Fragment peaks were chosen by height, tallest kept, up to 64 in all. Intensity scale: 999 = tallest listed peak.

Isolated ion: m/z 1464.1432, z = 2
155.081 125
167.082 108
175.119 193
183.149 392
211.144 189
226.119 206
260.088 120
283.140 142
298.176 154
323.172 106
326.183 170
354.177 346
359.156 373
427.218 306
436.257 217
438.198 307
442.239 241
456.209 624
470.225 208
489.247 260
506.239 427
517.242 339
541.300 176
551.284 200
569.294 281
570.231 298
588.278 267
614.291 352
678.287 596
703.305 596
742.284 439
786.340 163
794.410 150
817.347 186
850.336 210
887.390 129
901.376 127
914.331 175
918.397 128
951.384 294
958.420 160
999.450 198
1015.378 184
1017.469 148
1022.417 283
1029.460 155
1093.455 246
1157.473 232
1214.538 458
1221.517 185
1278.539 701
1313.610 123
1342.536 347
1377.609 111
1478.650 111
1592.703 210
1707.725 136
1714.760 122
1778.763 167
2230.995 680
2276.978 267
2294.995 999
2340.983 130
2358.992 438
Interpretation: VGDSPIPGAGAYADNTVGGAAATGDGDTM(ox)M(ox)R, fairly high, 90%
PTMs: oxidation on M29 and oxidation on M30; Formula: C118H187N35O48S2; Calculated mass: 2926.2709 Da; Precursor error: +0.3 ppm; Matched intensity: 61%; Cleavages seen: 10 of 30; Neutral mass: 2926.272 Da; Order taken from the database: V1-S4, P7-A9, G10-V17, G18-A22, G24-D25, G26-D27, T28-M30
Matched peaks: 175.119: y1; 226.119: internal-PGA; 260.088: internal-GDS; 283.140: internal-PGAG; 298.176: internal-SPI; 354.177: internal-PGAGA; 359.156: b4; 436.257: internal-PIPGA; 438.198: b5-H2O; 456.209: b5; 506.239: y4-CH4SO; 517.242: internal-PGAGAY; 541.300: a6; 551.284: b6-H2O; 569.294: b6; 570.231: y4; 678.287: y6-CH4SO; 742.284: y6; 794.410: b9; 850.336: y8-CH4SO; 914.331: y8; 951.384: y9-CH4SO; 1015.378: y9; 1022.417: y10-CH4SO; 1093.455: y11-CH4SO; 1221.517: y13-CH4SO; 1278.539: y14-CH4SO; 1342.536: y14; 1377.609: y15-CH4SO; 1478.650: y16-CH4SO; 1592.703: y17-CH4SO; 1707.725: y18-CH4SO; 1778.763: y19-CH4SO; 2294.995: y25-CH4SO; 2358.992: y25

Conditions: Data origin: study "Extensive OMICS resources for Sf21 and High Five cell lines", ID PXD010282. Organisms in this study: Spodoptera frugiperda and Trichoplusia ni. For digestion, trypsin was used. The peak lists were processed by MaxQuant, which moves fragments of known charge to their 1+ m/z.